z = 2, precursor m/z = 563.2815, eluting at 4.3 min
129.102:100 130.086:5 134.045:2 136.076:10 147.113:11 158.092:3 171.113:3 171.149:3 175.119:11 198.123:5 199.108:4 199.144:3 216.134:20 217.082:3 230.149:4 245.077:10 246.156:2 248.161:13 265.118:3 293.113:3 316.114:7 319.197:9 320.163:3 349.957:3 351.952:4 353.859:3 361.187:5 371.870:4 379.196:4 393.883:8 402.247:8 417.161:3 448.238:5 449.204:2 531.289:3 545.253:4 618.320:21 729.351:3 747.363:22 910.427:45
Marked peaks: no ion series assigned
Plausible peptides: no peptide assigned
Measured neutral mass: 1124.548 Da

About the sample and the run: Proteolytic enzyme: trypsin. Measured on Q Exactive Plus (HCD).